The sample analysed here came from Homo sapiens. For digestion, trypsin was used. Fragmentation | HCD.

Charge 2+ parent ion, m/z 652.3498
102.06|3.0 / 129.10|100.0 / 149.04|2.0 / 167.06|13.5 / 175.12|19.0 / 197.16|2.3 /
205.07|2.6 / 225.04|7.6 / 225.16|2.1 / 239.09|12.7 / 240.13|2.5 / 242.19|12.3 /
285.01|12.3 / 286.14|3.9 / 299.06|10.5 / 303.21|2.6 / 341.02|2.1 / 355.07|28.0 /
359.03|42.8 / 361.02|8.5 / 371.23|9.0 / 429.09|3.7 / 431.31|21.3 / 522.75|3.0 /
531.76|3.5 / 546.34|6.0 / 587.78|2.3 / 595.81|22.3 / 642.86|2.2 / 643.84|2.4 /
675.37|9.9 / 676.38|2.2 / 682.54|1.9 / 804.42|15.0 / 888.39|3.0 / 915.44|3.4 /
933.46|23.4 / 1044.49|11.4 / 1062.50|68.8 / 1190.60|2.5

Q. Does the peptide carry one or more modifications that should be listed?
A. Nope.

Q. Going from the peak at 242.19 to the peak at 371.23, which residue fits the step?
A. Gap of 129.04 observed, consistent with residue mass 129.04 for glutamate (E).

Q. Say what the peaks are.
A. 175.12 y1; 303.21 y2; 431.31 y3; 546.34 y4; 804.42 y6; 933.46 y7; 1062.50 y8; 531.76 y8(2+); 1190.60 y9; 595.81 y9(2+); 242.19 b2; 371.23 b3; 915.44 y7-H2O; 1044.49 y8-H2O; 522.75 y8-H2O(2+); 225.16 b2-NH3; 102.06 imm. E

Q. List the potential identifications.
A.
#1 LKEEEEDKKR	99%

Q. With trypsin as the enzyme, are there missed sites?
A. 3, on the C-terminal side of K2, K8 and K9.